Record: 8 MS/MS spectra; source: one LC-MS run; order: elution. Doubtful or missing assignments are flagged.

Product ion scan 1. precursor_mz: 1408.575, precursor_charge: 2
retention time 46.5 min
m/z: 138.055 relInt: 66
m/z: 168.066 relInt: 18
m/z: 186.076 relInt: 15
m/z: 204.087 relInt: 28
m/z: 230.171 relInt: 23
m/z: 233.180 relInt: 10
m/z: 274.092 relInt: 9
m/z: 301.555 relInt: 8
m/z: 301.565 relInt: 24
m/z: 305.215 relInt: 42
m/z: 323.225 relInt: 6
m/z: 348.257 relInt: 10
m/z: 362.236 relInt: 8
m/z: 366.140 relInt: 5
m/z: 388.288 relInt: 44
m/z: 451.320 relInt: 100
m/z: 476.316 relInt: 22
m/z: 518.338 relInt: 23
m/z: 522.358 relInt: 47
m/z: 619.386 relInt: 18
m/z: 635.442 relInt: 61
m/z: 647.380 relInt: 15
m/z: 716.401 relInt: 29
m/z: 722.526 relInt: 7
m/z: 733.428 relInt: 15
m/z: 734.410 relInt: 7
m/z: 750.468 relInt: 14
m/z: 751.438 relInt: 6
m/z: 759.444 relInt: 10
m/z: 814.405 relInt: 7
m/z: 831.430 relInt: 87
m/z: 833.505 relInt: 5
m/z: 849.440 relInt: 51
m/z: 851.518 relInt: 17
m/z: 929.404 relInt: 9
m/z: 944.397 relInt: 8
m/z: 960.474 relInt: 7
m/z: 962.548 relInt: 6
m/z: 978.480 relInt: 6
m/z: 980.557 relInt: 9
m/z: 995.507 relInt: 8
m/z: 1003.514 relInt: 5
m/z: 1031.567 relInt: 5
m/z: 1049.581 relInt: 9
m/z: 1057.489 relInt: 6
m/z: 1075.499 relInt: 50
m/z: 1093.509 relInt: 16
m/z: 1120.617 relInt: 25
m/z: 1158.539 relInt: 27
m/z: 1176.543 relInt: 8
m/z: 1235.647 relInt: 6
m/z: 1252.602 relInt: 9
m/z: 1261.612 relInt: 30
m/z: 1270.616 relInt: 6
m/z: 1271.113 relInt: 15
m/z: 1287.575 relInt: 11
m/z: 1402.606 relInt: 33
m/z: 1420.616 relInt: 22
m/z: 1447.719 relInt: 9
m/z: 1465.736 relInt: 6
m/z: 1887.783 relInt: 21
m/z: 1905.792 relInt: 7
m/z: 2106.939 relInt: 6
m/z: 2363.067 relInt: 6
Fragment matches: none
Likeliest peptide: not identified

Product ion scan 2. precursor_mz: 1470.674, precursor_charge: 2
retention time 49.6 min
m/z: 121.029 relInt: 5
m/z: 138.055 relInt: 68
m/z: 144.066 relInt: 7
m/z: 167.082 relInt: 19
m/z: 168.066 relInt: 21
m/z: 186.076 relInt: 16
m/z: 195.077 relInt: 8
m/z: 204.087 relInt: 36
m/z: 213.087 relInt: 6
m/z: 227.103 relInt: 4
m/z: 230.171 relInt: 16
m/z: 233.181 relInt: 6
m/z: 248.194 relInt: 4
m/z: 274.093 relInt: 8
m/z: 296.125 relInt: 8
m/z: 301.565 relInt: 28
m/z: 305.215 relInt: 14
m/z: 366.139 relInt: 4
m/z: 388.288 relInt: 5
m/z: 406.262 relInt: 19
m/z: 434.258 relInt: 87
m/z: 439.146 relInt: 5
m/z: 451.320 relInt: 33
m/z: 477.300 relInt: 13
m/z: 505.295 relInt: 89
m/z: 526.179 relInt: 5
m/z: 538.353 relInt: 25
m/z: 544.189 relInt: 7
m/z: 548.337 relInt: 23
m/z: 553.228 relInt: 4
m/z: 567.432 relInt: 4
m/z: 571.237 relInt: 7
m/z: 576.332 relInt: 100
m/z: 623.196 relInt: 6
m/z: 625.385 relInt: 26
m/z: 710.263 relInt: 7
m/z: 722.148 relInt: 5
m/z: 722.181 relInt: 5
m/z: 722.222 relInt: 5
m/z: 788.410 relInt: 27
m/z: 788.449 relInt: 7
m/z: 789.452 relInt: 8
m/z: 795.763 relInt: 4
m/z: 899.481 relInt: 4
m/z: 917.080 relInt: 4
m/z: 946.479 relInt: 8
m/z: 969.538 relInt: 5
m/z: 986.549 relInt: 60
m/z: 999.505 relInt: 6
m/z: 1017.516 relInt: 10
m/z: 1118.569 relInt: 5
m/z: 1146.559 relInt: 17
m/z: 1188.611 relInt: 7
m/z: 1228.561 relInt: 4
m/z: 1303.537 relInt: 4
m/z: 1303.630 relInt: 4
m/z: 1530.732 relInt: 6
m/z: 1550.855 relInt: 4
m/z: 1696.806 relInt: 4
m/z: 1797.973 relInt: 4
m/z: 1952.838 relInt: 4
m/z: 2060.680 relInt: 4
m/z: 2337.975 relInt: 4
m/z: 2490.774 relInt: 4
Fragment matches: 451.320 y1 +K(+304.21); 538.353 y2 +S; 625.385 y3 +S; 788.449 y4 +Y; 986.549 y6 +PT; 1188.611 y8 +SD; 1303.630 y9 +D; 434.258 b1 +(+304.21)-E; 505.295 b2 +A; 576.332 b3 +A; 788.410 b5 +PD; 946.479 b7 +TG; 1017.516 b8 +A; 1146.559 b9 +E; 999.505 b8-H2O; 406.262 a1; 477.300 a2; 548.337 a3; 1118.569 a9; 213.087 internal PD; 227.103 internal EP; 544.189 internal PEDSD; 571.237 internal PDTGAE; 305.215 intact tag; 789.452 y4 M+1
Likeliest peptide: (+304.21)-EAAPDTGAEPS(+79.97)PEDSDPTYSSK(+304.21) isolated at M+1
Conf.: 0.99
Other candidates: nothing close

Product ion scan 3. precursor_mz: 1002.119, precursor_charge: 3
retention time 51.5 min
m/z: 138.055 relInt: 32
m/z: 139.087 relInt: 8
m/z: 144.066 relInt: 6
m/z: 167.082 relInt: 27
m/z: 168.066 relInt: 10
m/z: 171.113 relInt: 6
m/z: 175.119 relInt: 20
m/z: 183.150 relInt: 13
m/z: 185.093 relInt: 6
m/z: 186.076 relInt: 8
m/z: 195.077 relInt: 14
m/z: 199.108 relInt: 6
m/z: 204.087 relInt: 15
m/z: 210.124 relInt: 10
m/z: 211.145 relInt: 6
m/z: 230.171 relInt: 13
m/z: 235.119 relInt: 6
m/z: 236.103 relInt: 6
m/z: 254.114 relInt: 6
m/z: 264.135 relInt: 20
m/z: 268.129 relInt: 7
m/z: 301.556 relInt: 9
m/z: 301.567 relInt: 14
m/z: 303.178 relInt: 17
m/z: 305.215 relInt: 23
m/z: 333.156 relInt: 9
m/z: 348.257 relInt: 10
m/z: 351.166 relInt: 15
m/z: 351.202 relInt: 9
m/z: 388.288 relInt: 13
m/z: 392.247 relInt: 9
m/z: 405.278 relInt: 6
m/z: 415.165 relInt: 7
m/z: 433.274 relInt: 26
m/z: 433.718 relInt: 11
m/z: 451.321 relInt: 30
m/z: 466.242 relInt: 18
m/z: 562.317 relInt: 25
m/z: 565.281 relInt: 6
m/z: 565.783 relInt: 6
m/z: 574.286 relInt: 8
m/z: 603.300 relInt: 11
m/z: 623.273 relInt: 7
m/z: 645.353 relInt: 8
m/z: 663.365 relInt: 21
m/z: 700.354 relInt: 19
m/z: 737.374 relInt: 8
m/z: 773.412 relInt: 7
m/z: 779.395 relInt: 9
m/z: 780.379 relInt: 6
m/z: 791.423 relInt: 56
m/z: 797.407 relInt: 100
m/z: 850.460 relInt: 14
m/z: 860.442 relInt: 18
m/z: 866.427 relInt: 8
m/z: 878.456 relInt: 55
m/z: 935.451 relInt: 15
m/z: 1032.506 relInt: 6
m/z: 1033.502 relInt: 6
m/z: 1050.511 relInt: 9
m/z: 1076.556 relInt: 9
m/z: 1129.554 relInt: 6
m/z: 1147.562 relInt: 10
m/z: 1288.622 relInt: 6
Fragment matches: 175.119 y1 +R; 303.178 y2 +Q; 466.242 y3 +Y; 603.300 y4 +H; 700.354 y5 +P; 797.407 y6 +P; 623.273 y10++; 433.274 b1 +(+304.21)-Q; 562.317 b2 +E; 663.365 b3 +T; 791.423 b4 +Q; 878.456 b5 +S; 1076.556 b7 +PT; 780.379 y6-NH3; 866.427 y7-H3PO4; 433.718 y7-H3PO4++; 1050.511 y9-H3PO4; 1147.562 y10-H3PO4; 574.286 y10-H3PO4++; 645.353 b3-H2O; 773.412 b4-H2O; 860.442 b5-H2O; 405.278 a1; 850.460 a5; 167.082 internal SP-H2O; 171.113 internal PT-CO; 183.150 internal PL-CO; 185.093 internal SP; 199.108 internal PT; 211.145 internal PL; 235.119 internal PH; 305.215 intact tag
Likeliest peptide: (+304.21)-QETQSPTM(+15.99)SPLAS(+79.97)PPSS(+79.97)PPHYQR isolated at M+1
Conf.: 0.80
Other candidates: (+304.21)-QETQSPTM(+15.99)S(+79.97)PLASPPSS(+79.97)PPHYQR isolated at M+1 (prob. 0.20)
Too few site-determining ions to place the modification firmly.

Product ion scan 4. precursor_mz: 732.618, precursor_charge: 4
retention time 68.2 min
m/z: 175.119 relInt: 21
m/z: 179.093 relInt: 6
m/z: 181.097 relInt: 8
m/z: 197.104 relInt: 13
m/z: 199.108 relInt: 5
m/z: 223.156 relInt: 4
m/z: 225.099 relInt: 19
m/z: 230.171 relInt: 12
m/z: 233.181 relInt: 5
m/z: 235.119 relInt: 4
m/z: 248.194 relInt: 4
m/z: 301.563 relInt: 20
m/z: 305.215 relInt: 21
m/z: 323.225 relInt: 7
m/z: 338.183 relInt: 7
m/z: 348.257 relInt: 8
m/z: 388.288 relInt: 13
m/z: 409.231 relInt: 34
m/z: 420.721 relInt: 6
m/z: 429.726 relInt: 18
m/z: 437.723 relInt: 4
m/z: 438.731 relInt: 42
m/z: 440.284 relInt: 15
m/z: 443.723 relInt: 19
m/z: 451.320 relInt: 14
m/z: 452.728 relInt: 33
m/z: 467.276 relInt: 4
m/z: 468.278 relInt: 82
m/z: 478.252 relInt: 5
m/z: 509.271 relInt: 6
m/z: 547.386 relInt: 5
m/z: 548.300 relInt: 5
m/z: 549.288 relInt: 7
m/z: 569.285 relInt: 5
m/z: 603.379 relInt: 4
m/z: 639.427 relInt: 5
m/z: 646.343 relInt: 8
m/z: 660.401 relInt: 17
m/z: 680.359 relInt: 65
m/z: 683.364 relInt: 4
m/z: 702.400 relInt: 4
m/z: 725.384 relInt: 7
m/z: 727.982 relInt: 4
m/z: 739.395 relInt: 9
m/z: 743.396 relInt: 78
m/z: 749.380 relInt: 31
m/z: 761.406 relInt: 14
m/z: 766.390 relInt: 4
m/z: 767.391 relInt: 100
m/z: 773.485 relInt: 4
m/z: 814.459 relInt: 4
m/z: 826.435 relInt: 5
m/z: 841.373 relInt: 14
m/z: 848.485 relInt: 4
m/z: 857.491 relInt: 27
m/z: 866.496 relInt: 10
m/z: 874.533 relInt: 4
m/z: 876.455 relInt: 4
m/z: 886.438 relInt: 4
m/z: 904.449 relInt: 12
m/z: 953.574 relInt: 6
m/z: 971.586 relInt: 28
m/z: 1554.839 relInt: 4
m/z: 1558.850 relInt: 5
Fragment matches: 175.119 y1 +R; 409.231 y3 +PH; 841.373 y7; 468.278 b1 +(+304.21)-Y; 680.359 b3 +PD; 767.391 b4 +S; 904.449 b5 +H; 452.728 b5++; 509.271 b6++ +L; 478.252 y4-H3PO4; 549.288 y5-H3PO4; 646.343 y6-H3PO4; 743.396 y7-H3PO4; 749.380 b4-H2O; 886.438 b5-H2O; 443.723 b5-H2O++; 440.284 a1; 739.395 a4; 876.455 a5; 181.097 internal PT-H2O; 197.104 internal SH-CO; 199.108 internal PT; 225.099 internal SH; 235.119 internal PH; 338.183 internal SHL; 305.215 intact tag
Likeliest peptide: (+304.21)-YPDSHLPTLGSK(+304.21)T(+79.97)PPAS(+79.97)PHR isolated at M+1
Conf.: 0.75
Other candidates: (+304.21)-YPDSHLPTLGS(+79.97)K(+304.21)TPPAS(+79.97)PHR isolated at M+1 (prob. 0.15); (+304.21)-YPDSHLPT(+79.97)LGSK(+304.21)TPPAS(+79.97)PHR isolated at M+1 (prob. 0.10)
Too few site-determining ions to place the modification firmly.

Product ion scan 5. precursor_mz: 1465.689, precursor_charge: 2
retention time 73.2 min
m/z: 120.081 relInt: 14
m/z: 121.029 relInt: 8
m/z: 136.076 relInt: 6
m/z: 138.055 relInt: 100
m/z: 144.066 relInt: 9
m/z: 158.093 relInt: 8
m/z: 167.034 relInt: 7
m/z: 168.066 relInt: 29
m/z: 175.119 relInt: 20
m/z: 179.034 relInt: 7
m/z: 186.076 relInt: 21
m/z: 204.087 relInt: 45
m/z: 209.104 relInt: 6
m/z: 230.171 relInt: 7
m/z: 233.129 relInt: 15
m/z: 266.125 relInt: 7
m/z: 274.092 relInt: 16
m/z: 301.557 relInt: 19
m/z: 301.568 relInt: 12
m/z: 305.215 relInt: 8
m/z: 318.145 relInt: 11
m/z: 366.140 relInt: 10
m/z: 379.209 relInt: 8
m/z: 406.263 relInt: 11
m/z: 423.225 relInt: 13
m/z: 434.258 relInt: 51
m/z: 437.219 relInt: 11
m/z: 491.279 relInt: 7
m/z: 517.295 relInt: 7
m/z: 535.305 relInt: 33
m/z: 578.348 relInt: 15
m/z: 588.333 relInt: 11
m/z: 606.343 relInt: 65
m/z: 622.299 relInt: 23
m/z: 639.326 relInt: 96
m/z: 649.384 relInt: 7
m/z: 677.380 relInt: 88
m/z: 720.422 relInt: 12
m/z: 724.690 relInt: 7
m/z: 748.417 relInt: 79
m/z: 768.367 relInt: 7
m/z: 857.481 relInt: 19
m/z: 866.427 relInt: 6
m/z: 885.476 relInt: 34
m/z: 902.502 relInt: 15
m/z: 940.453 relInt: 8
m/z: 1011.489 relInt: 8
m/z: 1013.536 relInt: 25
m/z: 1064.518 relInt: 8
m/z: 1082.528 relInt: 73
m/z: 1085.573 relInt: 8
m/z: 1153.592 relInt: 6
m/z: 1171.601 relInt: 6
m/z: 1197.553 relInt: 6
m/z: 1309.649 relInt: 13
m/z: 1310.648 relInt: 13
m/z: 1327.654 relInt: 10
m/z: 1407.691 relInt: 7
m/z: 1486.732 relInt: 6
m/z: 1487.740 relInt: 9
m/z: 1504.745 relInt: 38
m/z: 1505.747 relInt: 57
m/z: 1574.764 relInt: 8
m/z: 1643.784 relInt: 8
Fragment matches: 175.119 y1 +R; 379.209 y3 +GF; 639.326 y5 +PY; 768.367 y6 +E; 940.453 y8 +TA; 1011.489 y9 +A; 1082.528 y10 +A; 1197.553 y11 +D; 1310.648 y12 +I; 1407.691 y13 +P; 1504.745 y14 +P; 434.258 b1 +(+304.21)-E; 535.305 b2 +T; 606.343 b3 +A; 677.380 b4 +A; 748.417 b5 +A; 885.476 b6 +H; 1013.536 b7 +Q; 1171.601 b9 +AS; 158.093 y1-NH3; 622.299 y5-NH3; 1064.518 y10-H2O; 1486.732 y14-H2O; 517.295 b2-H2O; 588.333 b3-H2O; 1153.592 b9-H2O; 1327.654 b11-H3PO4; 406.263 a1; 578.348 a3; 649.384 a4; 720.422 a5; 857.481 a6; 209.104 internal AH; 266.125 internal HQ; 318.145 internal PYG; 423.225 internal PPID; 120.081 F immonium; 136.076 Y immonium; 305.215 intact tag; 1487.740 y14-H2O M+1; 1505.747 y14 M+1
Likeliest peptide: (+304.21)-ETAAAHQASSS(+79.97)PPIDAATAEPYGFR isolated at M+1
Conf.: 0.90
Other candidates: (+304.21)-ETAAAHQASS(+79.97)SPPIDAATAEPYGFR isolated at M+1 (prob. 0.05)
Too few site-determining ions to place the modification firmly.

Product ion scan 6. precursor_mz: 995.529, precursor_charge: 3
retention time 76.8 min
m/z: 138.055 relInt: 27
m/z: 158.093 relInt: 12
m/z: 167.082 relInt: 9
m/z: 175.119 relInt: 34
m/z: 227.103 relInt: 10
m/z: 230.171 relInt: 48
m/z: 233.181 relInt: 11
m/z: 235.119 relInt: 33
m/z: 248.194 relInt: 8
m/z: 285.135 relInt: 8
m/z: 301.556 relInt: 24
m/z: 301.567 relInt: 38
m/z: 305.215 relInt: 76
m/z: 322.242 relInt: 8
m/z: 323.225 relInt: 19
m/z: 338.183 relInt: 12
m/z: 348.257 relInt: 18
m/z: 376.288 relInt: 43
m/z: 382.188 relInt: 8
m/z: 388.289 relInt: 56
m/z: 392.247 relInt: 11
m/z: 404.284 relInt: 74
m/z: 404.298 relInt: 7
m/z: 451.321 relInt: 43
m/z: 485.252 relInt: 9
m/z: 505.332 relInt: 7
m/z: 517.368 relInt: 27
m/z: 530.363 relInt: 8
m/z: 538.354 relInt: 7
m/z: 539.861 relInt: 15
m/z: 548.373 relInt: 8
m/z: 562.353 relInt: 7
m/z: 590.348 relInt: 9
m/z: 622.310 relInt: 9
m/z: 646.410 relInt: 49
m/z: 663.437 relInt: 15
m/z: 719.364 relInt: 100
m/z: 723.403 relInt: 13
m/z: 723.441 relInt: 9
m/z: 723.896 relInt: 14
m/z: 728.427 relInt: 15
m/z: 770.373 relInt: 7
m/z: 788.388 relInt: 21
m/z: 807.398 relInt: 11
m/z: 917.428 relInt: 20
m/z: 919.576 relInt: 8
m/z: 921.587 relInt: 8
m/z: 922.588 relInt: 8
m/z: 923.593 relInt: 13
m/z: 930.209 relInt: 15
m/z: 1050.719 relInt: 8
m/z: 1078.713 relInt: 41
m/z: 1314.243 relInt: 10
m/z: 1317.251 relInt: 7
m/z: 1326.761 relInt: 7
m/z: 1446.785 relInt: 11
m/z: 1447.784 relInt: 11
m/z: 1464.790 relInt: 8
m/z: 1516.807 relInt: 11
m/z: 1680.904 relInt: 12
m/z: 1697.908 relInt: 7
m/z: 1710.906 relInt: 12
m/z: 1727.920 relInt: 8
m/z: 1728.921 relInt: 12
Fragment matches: 175.119 y1 +R; 338.183 y2 +Y; 485.252 y3 +F; 622.310 y4 +H; 719.364 y5 +P; 404.284 b1 +(+304.21)-V; 517.368 b2 +L; 646.410 b3 +E; 1078.713 b4 +K(+304.21); 539.861 b4++; 158.093 y1-NH3; 788.388 y6-H3PO4; 917.428 y7-H3PO4; 1446.785 y9-H3PO4; 723.896 y9-H3PO4++; 807.398 y10-H3PO4++; 376.288 a1; 1050.719 a4; 235.119 internal PH; 285.135 internal HF; 382.188 internal PHF; 530.363 internal K(+304.21)P; 562.353 internal EK(+304.21); 305.215 intact tag; 1447.784 y9-H3PO4 M+1
Likeliest peptide: (+304.21)-VLEK(+304.21)PPS(+79.97)PK(+304.21)ES(+79.97)PHFYR isolated at M+1
Conf.: 0.99
Other candidates: nothing close

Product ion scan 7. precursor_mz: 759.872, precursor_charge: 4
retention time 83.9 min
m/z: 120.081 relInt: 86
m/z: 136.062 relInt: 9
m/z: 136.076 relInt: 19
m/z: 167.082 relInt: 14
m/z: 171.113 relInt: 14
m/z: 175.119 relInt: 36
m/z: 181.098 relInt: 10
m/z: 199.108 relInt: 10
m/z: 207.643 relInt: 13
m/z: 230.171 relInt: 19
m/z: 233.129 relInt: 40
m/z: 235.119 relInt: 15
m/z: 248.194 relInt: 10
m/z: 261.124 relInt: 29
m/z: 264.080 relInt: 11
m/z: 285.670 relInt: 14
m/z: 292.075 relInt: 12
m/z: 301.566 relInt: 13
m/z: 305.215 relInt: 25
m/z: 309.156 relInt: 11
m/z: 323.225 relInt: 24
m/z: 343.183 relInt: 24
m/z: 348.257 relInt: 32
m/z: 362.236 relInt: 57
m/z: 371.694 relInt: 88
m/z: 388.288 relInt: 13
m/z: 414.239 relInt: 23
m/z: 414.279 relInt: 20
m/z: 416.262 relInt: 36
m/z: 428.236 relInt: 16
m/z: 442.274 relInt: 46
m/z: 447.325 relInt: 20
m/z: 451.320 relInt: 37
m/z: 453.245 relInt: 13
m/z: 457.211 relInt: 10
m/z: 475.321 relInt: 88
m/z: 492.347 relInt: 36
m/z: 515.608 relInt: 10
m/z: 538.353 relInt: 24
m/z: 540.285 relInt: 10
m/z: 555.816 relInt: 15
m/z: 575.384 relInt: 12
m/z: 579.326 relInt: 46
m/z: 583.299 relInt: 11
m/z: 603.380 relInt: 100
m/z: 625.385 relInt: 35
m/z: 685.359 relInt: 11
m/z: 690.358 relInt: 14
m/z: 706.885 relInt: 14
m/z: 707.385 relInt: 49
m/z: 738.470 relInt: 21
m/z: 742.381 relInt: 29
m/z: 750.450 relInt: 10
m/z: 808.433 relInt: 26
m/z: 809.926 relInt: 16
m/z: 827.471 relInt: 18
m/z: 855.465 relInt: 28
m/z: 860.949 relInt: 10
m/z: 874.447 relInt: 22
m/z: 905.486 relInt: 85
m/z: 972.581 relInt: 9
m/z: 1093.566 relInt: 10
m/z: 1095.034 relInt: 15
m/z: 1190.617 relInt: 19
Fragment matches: 175.119 y1 +R; 416.262 y4 +GAL; 579.326 y5 +Y; 707.385 y6 +Q; 808.433 y7 +T; 905.486 y8 +P; 453.245 y8++; 1093.566 y10 +ST; 1190.617 y11 +P; 362.236 b1 +(+304.21)-G; 475.321 b2 +L; 603.380 b3 +Q; 750.450 b4 +F; 690.358 y6-NH3; 809.926 b12-H3PO4++; 874.447 b13-H3PO4++; 447.325 a2; 575.384 a3; 171.113 internal TP-CO; 181.098 internal TP-H2O; 199.108 internal TP; 120.081 F immonium; 136.076 Y immonium; 305.215 intact tag
Likeliest peptide: (+304.21)-GLQFGS(+79.97)SFQRHSEPSTPTQYGALR isolated at M+1
Conf.: 0.45
Other candidates: (+304.21)-GLQFGSSFQRHS(+79.97)EPSTPTQYGALR isolated at M+1 (prob. 0.30); (+304.21)-GLQFGSS(+79.97)FQRHSEPSTPTQYGALR isolated at M+1 (prob. 0.20)
Too few site-determining ions to place the modification firmly.

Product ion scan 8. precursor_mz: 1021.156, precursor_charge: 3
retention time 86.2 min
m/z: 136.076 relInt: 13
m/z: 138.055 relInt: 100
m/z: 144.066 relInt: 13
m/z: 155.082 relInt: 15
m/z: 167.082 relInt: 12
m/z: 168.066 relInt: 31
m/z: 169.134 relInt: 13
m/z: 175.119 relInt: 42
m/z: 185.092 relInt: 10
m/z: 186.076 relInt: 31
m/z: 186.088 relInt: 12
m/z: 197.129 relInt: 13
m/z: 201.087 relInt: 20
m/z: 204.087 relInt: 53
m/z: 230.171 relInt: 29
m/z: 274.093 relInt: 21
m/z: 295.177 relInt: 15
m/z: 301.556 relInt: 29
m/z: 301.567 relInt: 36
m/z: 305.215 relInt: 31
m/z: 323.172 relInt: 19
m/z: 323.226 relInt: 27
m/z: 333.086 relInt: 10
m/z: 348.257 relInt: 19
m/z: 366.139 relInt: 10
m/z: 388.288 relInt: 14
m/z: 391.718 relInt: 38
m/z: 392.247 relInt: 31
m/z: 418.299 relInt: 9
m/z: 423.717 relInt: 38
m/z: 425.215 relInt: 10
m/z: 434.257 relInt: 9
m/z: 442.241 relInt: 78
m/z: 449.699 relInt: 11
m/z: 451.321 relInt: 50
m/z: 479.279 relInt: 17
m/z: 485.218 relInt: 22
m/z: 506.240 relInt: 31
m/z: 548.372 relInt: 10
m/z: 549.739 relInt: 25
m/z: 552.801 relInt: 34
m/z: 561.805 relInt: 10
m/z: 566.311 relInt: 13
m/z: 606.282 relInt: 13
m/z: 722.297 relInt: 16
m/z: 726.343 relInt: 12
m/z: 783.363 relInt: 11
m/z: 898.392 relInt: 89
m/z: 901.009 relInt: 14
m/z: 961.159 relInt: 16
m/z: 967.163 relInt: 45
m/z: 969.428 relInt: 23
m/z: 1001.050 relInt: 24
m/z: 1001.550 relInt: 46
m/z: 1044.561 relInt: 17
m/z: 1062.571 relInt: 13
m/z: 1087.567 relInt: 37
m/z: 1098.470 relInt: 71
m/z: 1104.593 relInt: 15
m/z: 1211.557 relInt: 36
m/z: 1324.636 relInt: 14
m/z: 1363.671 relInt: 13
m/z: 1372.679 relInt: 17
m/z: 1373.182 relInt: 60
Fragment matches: 175.119 y1 +R; 506.240 y4 +PM(+15.99)S; 423.717 y7++ +PSR; 392.247 b1 +(+304.21)-S; 479.279 b2 +S; 566.311 b3 +S; 726.343 b4 +C(+57.02); 783.363 b5 +G; 898.392 b6 +D; 969.428 b7 +A; 1098.470 b8 +E; 1211.557 b9 +L; 1324.636 b10 +L; 442.241 y4-CH4SO; 391.718 y7-CH4SO++; 333.086 internal C(+57.02)GD; 305.215 intact tag
Likeliest peptide: (+304.21)-SSSC(+57.02)GDAELLGQATLPVGS(+79.97)PSRPM(+15.99)SR isolated at M+1
Conf.: 0.90
Other candidates: (+304.21)-SSSC(+57.02)GDAELLGQAT(+79.97)LPVGSPSRPM(+15.99)SR isolated at M+1 (prob. 0.05)
Too few site-determining ions to place the modification firmly.

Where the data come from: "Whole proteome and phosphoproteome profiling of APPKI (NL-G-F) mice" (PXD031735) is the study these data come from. Sample origin: Mus musculus. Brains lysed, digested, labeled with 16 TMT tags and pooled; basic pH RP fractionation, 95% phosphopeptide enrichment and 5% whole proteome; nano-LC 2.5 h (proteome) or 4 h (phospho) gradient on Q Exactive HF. Recorded for this sample: material: brain. Digest: trypsin. Mass spectrometer Q Exactive HF, fragmentation HCD.